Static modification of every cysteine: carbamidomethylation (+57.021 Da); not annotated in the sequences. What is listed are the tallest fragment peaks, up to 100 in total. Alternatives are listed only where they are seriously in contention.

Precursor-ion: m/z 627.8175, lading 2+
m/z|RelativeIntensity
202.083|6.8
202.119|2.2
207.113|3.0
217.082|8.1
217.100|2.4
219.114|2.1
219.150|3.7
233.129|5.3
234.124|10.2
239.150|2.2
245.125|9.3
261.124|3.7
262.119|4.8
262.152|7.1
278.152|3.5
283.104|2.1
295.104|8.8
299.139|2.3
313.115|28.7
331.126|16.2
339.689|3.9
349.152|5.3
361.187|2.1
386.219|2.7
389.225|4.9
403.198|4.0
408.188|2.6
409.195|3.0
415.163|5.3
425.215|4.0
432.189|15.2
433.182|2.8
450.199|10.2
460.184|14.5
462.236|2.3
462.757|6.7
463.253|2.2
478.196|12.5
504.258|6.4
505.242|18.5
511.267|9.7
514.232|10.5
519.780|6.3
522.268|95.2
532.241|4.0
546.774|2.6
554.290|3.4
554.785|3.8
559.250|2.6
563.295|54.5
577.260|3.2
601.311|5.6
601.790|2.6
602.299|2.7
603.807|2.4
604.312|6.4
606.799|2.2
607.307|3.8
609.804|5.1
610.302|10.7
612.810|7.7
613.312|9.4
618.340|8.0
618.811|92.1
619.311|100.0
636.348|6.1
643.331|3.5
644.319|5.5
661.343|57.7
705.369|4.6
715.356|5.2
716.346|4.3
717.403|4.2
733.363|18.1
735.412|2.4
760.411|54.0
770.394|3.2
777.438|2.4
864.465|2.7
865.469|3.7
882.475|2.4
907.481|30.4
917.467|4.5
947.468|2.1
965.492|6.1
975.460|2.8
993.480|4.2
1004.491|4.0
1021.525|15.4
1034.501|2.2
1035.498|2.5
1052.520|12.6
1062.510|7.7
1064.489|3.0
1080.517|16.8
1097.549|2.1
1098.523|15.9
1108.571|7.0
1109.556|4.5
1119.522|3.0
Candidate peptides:
* ESNFVRPYSR (near certain)
Mods: none; Elemental formula: C55H83N17O17; Precursor error: +4.1 ppm; Backbone bonds with an ion: 9 of 9; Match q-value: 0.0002; Neutral mass: 1253.620 Da; Order not fixed by the main ion series: none
Explained peaks:
619.311 → prec-H2O²⁺ 13C
522.268 → y4
618.811 → prec-H2O²⁺
661.343 → y5-NH3
563.295 → y9²⁺
760.411 → y6-NH3
907.481 → y7-NH3
313.115 → b3-H2O
505.242 → y4-NH3
733.363 → b6
1080.517 → b9
331.126 → b3
1021.525 → y8-NH3
460.184 → b4-H2O
1052.520 → a9
478.196 → b4
234.124 → int(NF-CO)
450.199 → a4
511.267 → y8-NH3²⁺
245.125 → y2-NH3
217.082 → b2
1062.510 → b9-H2O
262.152 → y2
202.083 → int(SN)
462.757 → y7²⁺
504.258 → y4-H2O
519.780 → y8²⁺
965.492 → a8
349.152 → int(SNF)
233.129 → int(PY-CO)
715.356 → b6-H2O
389.225 → y6²⁺
262.119 → int(NF)
705.369 → a6
993.480 → b8
425.215 → y3
339.689 → y5²⁺
554.785 → y9-NH3²⁺
261.124 → int(PY)
554.290 → y9-H2O²⁺
577.260 → b5
559.250 → b5-H2O
408.188 → y3-NH3
777.438 → y6
361.187 → int(NFV)

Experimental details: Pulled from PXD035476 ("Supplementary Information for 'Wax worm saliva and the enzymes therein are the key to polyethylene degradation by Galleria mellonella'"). Organism of origin: Galleria mellonella. The sample: material: saliva; time: larva; medium: beeswax. The protein sample was treated with trypsin for digestion. Measurements were performed with Q Exactive HF as the instrument.